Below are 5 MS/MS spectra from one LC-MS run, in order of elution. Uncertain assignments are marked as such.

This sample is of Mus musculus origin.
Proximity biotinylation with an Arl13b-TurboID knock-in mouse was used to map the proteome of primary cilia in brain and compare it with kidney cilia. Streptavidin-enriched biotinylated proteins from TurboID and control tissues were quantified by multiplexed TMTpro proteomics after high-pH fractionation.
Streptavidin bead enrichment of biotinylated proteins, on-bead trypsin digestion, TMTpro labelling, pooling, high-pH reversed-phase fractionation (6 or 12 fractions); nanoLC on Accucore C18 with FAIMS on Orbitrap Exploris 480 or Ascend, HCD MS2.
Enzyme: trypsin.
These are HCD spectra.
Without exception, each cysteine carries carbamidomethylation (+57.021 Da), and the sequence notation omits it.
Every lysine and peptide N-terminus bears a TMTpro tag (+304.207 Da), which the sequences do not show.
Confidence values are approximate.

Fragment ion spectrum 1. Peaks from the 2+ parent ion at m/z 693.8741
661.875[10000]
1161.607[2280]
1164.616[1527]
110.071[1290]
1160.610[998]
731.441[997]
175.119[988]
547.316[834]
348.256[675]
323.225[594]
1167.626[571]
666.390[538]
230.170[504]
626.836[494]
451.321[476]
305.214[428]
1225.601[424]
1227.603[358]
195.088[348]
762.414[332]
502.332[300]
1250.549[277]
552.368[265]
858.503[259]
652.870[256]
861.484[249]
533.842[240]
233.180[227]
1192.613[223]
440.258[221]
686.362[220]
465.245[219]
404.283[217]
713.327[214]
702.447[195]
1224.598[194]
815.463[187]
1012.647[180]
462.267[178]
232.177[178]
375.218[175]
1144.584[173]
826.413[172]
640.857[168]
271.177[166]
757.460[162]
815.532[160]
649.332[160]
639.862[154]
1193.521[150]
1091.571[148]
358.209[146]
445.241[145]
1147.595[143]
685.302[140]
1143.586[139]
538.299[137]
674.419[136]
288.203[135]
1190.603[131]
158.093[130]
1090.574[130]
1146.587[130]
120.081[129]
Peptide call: CTM(ox)LVSSLR, 0.90
Peaks accounted for:
m/z 158.093: y1-NH3
m/z 175.119: y1
m/z 271.177: y2-NH3
m/z 288.203: y2
m/z 305.214: tag ion
m/z 358.209: y3-NH3
m/z 445.241: y4-NH3
m/z 462.267: y4
m/z 465.245: b1
m/z 538.299: a2
m/z 649.332: b3-CH4SO
m/z 661.875: precursor-CH4SO^2
m/z 674.419: y6
m/z 713.327: b3
m/z 757.460: y7-CH4SO
m/z 762.414: b4-CH4SO
m/z 826.413: b4
m/z 858.503: y8-CH4SO
m/z 861.484: b5-CH4SO

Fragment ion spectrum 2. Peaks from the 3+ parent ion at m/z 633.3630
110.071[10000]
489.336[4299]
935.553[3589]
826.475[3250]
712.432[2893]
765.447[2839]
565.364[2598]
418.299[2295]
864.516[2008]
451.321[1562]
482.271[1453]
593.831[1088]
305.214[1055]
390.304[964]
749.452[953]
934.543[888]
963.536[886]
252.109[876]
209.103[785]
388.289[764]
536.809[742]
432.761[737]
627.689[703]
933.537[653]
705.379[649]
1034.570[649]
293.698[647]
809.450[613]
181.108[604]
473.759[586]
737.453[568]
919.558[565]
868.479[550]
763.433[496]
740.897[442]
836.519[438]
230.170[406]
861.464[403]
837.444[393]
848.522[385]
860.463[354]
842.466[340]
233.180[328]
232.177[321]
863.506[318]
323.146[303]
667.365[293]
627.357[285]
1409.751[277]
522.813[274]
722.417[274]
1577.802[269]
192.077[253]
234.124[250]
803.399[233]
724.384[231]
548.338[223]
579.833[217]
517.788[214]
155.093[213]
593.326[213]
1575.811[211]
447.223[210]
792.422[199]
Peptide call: IAP(ox)YVAHNFNK, 0.65; or other, 0.35
Peaks accounted for:
m/z 110.071: Imm-H
m/z 181.108: int AH-CO
m/z 209.103: int AH
m/z 252.109: int HN
m/z 305.214: tag ion
m/z 323.146: int AHN
m/z 390.304: a1
m/z 418.299: b1
m/z 447.223: int AP(ox)YV
m/z 451.321: y1
m/z 473.759: y5-NH3^2
m/z 482.271: y5^2
m/z 489.336: b2
m/z 517.788: y6^2
m/z 536.809: b7^2
m/z 548.338: y2-NH3
m/z 565.364: y2
m/z 593.831: b8^2
m/z 627.357: precursor-H2O^3
m/z 627.689: precursor-NH3^3
m/z 667.365: b9^2
m/z 705.379: y9^2
m/z 712.432: y3
m/z 724.384: b10^2
m/z 737.453: a4
m/z 740.897: y10^2
m/z 765.447: b4
m/z 809.450: y4-NH3
m/z 826.475: y4
m/z 836.519: a5
m/z 864.516: b5
m/z 935.553: b6
m/z 963.536: y5
m/z 1034.570: y6
m/z 1409.751: y9

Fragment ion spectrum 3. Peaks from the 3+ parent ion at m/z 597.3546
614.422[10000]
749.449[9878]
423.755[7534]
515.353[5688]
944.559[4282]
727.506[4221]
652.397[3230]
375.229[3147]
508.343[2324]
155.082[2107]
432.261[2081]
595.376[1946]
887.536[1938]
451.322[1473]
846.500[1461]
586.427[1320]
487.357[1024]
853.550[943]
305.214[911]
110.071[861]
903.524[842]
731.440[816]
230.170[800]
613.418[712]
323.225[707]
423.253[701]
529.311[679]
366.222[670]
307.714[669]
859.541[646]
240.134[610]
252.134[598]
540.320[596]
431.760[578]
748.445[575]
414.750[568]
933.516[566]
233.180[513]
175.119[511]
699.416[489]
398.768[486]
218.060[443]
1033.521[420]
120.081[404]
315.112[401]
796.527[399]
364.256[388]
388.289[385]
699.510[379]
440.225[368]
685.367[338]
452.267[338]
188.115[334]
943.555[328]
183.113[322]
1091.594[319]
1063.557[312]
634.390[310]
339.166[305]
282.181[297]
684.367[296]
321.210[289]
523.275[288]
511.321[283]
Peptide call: PLVLCGPPGSGK, 0.99
Peaks accounted for:
m/z 155.082: int GP
m/z 218.060: int CG
m/z 252.134: int GPP
m/z 305.214: tag ion
m/z 315.112: int CGP
m/z 339.166: int PPGS
m/z 366.222: y5-H2O^2
m/z 375.229: y5^2
m/z 414.750: y6-H2O^2
m/z 423.755: y6^2
m/z 451.322: y1
m/z 452.267: y7^2
m/z 487.357: a2
m/z 508.343: y2
m/z 515.353: b2
m/z 523.275: y8-H2O^2
m/z 586.427: a3
m/z 595.376: y3
m/z 614.422: b3
m/z 634.390: y4-H2O
m/z 652.397: y4
m/z 699.510: a4
m/z 727.506: b4
m/z 731.440: y5-H2O
m/z 749.449: y5
m/z 846.500: y6
m/z 859.541: a5
m/z 887.536: b5
m/z 903.524: y7
m/z 944.559: b6
m/z 1063.557: y8

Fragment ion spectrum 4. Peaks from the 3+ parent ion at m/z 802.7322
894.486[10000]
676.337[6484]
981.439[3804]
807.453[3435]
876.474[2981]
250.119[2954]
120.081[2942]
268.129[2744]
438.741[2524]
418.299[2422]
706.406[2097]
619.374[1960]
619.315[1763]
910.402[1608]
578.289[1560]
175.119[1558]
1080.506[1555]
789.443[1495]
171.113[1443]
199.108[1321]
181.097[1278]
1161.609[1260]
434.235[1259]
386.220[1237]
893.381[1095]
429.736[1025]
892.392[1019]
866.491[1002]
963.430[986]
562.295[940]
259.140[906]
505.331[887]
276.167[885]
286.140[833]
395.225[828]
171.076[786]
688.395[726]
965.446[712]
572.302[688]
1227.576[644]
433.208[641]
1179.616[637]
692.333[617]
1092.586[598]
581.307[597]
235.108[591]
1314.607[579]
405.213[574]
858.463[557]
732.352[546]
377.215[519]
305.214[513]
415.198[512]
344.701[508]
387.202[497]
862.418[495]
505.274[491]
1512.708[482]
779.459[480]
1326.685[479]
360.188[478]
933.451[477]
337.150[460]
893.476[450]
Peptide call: LSNSSGSTSGSIPRNFDGYR, 0.60; or other, 0.40
Peaks accounted for:
m/z 120.081: Imm-F
m/z 175.119: y1
m/z 305.214: tag ion
m/z 418.299: b1
m/z 505.331: b2
m/z 619.374: b3
m/z 688.395: b4-H2O
m/z 706.406: b4

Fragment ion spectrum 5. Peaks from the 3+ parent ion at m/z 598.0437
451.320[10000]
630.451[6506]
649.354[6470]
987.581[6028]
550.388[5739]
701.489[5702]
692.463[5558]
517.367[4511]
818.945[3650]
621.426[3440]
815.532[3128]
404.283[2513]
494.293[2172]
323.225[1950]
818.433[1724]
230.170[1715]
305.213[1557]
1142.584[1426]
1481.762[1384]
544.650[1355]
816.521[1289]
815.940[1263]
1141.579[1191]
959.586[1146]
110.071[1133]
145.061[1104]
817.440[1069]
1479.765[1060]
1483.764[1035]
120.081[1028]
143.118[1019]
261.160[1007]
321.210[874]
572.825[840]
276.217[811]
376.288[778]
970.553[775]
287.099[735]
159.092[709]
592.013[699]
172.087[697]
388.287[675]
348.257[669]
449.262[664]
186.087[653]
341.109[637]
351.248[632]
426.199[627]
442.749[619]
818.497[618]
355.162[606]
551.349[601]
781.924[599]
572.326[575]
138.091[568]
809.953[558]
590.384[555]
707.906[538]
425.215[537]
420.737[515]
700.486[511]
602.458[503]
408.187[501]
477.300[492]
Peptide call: VLIANN(deam)GIAAVK, 0.70; or VLIAN(deam)NGIAAVK, 0.25
The peaks do not settle the modification site.
Peaks accounted for under the best match:
m/z 186.087: int AN
m/z 287.099: int NN(deam)G
m/z 305.213: tag ion
m/z 376.288: a1
m/z 404.283: b1
m/z 451.320: y1
m/z 517.367: b2
m/z 550.388: y2
m/z 602.458: a3
m/z 621.426: y3
m/z 630.451: b3
m/z 692.463: y4
m/z 701.489: b4
m/z 815.532: b5
m/z 959.586: a7
m/z 970.553: b7-NH3
m/z 987.581: b7